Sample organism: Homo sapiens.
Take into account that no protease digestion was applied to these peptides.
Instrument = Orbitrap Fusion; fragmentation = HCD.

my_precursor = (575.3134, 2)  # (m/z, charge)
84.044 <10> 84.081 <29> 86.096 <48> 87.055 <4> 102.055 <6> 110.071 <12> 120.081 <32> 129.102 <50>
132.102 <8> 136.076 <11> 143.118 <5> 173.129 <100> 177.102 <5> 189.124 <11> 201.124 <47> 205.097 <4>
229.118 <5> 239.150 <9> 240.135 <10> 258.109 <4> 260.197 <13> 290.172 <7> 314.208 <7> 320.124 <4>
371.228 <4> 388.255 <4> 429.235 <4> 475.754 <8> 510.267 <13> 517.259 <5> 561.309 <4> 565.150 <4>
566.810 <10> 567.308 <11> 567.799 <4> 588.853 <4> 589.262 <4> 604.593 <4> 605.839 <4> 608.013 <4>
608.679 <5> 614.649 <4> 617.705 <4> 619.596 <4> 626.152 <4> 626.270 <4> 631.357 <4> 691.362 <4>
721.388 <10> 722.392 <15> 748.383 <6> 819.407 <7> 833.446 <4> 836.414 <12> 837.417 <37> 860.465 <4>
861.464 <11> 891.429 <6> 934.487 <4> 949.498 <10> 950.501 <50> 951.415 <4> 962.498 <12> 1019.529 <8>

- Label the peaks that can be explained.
  132.102 → y1
260.197 → y2
388.255 → y3
721.388 → y6
836.414 → y7
949.498 → y8
201.124 → b2
314.208 → b3
429.235 → b4
371.228 → y3-NH3
173.129 → a2
320.124 → internal-DGF
84.044 → immonium E-H2O
84.081 → immonium K-NH3
86.096 → immonium L/I
102.055 → immonium E
120.081 → immonium F

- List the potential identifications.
  SLLDGFEQKL (prob. 0.99)

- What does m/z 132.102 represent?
  Assignment for m/z 132.102: y1, i.e. the last residue (L), charge 1+.

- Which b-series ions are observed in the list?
  b2, b3 and b4.

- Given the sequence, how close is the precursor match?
  Since the calculated m/z is 575.3111, the error works out to +3.9 ppm.